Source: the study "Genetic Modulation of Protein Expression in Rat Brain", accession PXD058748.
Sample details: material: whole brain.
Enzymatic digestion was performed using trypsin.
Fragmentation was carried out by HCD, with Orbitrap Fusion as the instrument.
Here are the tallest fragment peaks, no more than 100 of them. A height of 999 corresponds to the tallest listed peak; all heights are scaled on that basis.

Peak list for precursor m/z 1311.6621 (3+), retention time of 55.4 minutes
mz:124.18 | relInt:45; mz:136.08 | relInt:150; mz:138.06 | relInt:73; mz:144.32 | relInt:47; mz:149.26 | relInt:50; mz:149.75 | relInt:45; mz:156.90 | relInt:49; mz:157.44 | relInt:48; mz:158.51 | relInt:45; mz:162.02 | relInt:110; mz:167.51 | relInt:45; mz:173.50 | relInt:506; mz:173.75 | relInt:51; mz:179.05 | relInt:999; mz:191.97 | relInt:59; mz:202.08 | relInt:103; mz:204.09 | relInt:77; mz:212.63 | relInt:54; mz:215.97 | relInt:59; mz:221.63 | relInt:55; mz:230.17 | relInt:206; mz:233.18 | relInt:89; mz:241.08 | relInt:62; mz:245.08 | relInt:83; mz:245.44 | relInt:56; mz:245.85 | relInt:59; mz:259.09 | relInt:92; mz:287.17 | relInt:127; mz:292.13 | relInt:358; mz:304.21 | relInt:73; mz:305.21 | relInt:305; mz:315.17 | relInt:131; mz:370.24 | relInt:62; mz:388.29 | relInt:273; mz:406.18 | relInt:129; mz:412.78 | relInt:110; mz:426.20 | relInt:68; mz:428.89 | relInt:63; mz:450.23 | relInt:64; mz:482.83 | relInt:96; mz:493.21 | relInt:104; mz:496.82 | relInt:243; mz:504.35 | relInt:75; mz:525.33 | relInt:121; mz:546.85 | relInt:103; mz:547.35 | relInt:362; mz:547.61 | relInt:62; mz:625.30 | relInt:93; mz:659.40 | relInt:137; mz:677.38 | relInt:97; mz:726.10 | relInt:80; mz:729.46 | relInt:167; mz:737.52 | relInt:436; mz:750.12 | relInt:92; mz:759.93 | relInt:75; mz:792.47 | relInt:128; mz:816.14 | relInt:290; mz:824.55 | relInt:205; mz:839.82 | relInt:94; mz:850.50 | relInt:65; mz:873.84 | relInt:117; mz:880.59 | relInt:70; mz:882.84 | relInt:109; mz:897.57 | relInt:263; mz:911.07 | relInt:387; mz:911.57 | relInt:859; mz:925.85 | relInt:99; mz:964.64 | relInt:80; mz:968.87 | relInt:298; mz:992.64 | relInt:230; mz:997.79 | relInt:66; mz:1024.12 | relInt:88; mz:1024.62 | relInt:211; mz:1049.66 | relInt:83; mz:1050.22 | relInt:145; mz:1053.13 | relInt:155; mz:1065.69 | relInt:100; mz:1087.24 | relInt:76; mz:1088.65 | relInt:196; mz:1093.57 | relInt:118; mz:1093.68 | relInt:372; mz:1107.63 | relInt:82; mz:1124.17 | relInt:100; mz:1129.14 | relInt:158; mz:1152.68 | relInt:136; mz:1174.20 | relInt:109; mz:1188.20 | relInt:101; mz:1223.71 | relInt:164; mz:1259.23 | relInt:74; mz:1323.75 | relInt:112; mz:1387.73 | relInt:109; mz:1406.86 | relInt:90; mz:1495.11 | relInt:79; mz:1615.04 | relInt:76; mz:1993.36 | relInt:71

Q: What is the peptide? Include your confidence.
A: [+304.2071]-K[+304.2071]SPATPQAK[+304.2071]PEGAAGAAAEEEEDEYSGGLC[+57.0215]
Conf.: near certain, 99%

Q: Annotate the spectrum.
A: {"179.05": "y1", "292.13": "y2", "406.18": "y4", "493.21": "y5", "737.52": "b1", "824.55": "b2", "412.78": "b2(2+)", "992.64": "b4", "496.82": "b4(2+)", "1093.68": "b5", "547.35": "b5(2+)", "911.57": "b9(2+)", "1024.62": "b11(2+)", "1053.13": "b12(2+)", "1088.65": "b13(2+)", "1124.17": "b14(2+)", "1152.68": "b15(2+)", "1188.20": "b16(2+)", "1223.71": "b17(2+)", "1259.23": "b18(2+)", "1323.75": "b19(2+)", "964.64": "a4", "1065.69": "a5", "202.08": "SGG internal", "241.08": "EE-H2O internal", "245.08": "ED internal", "259.09": "EE internal", "315.17": "SGGL internal", "426.20": "PEGAA internal", "504.35": "AK[+304.2071] internal", "659.40": "K[+304.2071]PE internal", "729.46": "PQAK[+304.2071] internal", "136.08": "immonium Y", "305.21": "cleaved tag"}

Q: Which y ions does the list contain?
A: y1, y2, y4 and y5.

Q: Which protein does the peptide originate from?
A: Gamma-soluble NSF attachment protein (Napg, A6IXL2), residues 283 to 312.